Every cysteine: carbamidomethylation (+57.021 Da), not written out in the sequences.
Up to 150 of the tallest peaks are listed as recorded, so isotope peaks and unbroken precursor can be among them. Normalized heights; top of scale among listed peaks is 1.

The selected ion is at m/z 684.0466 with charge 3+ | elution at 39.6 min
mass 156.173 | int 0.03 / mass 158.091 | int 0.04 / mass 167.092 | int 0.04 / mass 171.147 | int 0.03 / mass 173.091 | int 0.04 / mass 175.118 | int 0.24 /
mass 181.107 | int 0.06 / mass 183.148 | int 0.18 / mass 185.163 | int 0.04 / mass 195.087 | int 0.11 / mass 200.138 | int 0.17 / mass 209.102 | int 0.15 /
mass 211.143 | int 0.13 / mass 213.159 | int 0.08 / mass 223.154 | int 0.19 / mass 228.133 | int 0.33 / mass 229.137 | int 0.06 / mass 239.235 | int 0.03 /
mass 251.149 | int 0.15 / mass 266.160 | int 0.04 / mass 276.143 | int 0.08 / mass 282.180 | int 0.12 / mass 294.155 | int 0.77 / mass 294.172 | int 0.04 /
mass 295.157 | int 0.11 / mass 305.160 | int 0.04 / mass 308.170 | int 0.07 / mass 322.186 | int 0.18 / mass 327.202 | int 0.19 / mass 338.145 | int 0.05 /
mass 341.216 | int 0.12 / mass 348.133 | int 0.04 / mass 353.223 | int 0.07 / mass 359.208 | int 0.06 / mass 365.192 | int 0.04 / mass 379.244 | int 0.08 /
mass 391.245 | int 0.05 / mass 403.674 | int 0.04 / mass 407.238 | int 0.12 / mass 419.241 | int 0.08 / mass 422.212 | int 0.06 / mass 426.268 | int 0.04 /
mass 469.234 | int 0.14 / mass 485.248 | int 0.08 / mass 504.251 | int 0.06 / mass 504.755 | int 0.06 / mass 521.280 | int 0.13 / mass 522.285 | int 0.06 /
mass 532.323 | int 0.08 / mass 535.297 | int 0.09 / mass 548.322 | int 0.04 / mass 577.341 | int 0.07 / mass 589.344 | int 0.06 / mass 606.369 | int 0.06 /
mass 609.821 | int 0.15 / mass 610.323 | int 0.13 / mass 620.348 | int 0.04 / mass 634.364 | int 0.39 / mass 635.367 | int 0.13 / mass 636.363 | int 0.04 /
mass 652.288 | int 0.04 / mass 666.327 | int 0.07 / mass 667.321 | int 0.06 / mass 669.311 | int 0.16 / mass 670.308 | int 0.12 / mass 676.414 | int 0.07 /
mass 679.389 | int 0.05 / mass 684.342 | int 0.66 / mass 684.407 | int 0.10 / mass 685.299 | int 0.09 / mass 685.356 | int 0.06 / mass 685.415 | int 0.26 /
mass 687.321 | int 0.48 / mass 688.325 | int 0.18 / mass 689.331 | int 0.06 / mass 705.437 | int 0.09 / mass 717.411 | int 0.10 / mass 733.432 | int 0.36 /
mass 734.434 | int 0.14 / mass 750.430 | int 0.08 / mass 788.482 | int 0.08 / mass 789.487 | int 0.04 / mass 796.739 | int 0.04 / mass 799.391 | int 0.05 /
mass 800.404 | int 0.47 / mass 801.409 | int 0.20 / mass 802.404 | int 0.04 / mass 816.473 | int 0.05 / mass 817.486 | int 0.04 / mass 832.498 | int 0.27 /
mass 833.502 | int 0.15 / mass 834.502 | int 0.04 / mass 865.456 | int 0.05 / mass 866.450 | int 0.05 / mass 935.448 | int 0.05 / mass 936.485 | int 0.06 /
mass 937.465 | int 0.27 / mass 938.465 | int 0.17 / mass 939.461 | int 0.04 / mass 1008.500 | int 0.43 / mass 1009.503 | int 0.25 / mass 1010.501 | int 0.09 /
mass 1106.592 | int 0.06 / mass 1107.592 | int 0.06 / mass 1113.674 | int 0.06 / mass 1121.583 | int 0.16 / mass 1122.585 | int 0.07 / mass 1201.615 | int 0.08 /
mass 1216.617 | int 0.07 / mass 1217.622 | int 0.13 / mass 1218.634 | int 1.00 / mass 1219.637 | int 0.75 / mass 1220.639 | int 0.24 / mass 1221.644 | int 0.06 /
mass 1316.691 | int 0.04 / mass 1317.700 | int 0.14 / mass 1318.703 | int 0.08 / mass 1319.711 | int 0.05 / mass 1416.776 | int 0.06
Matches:
* HRPVGLGVQGLADAFIMLR - 0.90
Molecular formula: C92H152N28O23S | Calculated monoisotopic mass: 2049.1306 Da | Bonds covered: 10 of 18 | From protein: Ribonucleoside-diphosphate reductase (Fjoh_0521, A5FMM0) | Precursor neutral mass: 2049.118 Da | Order taken from the database: H1-G7, G10-L11, M17-L18
Labelled peaks:
ion	m/z
y1-NH3	158.091
y1	175.118
b6-NH3++	322.186
b7++	359.208
y3	419.241
y4	532.323
y5	679.389
b7	717.411
y6	750.430
a8	788.482
a8 M+1	789.487
b8	816.473
y7	865.456
y8	936.485
y10	1106.592
y10 M+1	1107.592
y11-NH3	1217.622
y12-NH3	1316.691

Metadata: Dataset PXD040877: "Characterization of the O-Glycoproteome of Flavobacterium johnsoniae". The sample was sourced from Flavobacterium johnsoniae UW101. Sample conditions: strain: UW101; material: soluble fraction; extract: SDS-PAGE gel bands, trypsin digest. The digestion used trypsin. Spectra from Orbitrap Fusion Lumos.